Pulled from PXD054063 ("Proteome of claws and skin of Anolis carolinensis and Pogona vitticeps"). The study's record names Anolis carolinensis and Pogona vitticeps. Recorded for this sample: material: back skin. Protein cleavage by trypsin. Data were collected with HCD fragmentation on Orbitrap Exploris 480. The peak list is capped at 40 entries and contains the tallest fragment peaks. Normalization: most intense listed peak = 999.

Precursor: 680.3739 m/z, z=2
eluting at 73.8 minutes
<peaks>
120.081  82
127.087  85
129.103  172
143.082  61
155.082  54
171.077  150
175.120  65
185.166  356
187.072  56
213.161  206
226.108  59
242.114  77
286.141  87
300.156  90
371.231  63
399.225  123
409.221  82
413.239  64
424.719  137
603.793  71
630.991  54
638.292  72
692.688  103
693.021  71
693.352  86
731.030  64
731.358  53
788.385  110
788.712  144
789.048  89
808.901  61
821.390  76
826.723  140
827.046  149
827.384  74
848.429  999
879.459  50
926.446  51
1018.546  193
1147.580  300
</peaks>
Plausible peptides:
- IVEGLPINDFSR (confidence 55%)
- LVEGLPINDFSR (confidence 45%)
The I/L forms fit the peaks equally well.
Observed mass: 1358.733 Da
Peak labels (first sequence):
- 175.120: y(1)
- 409.221: y(3)
- 638.292: y(5)
- 848.429: y(7)
- 424.719: y(7) 2+
- 1018.546: y(9)
- 1147.580: y(10)
- 213.161: b(2)
- 399.225: b(4)
- 185.166: a(2)
- 371.231: a(4)
- 187.072: internal-EG
- 286.141: internal-VEG
- 300.156: internal-EGL
- 120.081: immonium F